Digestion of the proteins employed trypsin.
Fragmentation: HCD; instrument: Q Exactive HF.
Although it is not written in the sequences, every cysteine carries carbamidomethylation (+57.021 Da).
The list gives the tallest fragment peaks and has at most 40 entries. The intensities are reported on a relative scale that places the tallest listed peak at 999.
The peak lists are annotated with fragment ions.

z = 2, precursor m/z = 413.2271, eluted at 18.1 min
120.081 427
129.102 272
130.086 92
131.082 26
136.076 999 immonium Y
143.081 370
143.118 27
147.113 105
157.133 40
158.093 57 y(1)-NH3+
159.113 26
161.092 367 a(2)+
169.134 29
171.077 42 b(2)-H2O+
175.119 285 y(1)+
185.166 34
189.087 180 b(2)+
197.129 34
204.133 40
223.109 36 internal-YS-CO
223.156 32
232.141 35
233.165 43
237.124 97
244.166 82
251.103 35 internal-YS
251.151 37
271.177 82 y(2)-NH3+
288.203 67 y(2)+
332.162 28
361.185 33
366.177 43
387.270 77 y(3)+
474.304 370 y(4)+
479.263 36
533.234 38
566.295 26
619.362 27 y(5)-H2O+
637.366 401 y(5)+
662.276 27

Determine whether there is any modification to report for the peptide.
No, there is none to report.

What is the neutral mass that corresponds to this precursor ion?
Computed: 824.440 Da. Method: (m/z − 1.00728) × 2.

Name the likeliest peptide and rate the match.
STYSVIR
Confidence: 0.99

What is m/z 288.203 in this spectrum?
The peak at m/z 288.203 is assigned to y(2)+, which represents the last 2 residues (IR), charge 1+.